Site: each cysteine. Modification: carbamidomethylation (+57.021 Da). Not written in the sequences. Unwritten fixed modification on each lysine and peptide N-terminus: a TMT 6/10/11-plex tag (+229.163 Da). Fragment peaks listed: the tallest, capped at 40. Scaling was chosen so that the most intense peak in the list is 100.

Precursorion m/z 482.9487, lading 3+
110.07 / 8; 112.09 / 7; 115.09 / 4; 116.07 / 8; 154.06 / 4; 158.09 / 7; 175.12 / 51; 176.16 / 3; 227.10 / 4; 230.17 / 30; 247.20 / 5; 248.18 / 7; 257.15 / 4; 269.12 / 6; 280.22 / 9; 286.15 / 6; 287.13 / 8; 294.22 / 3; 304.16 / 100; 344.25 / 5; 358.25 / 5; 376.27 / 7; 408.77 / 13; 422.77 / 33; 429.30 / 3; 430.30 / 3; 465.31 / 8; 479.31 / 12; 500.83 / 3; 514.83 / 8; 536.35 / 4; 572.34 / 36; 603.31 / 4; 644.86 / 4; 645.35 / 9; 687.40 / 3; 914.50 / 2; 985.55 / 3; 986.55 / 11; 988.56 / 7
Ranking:
* KQELADER, probability 99%
Modifications: only the fixed ones; Monoisotopic mass: 1445.8244 Da; Precursor mass error: -0.1 ppm; Bonds covered: 7 of 7; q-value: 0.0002; Source protein: Trichohyalin-plectin-homology domain-containing protein (CHLRE_02g078550v5, A0A2K3E0E3); Protein positions: 260-267; Protein's organism: Chlamydomonas reinhardtii; Observed mass: 1445.824 Da; Residues the ladder does not order: none
Annotation: 175.12 y1 +R, 304.16 y2 +E, 603.31 y5 +LAD, 294.22 b1^2+ +K, 358.25 b2^2+ +Q, 422.77 b3^2+ +E, 479.31 b4^2+ +L, 514.83 b5^2+ +A, 572.34 b6^2+ +D, 158.09 y1-17, 286.15 y2-18, 287.13 y2-17, 112.09 R-17 immonium, 230.17 intact tag

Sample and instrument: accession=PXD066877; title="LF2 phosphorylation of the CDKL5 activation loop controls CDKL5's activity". The sample was prepared from Chlamydomonas reinhardtii. Sample details: method: TMT 6-plex, Q Exactive Plus. The digest was prepared with trypsin. MS2 fragmentation method: HCD.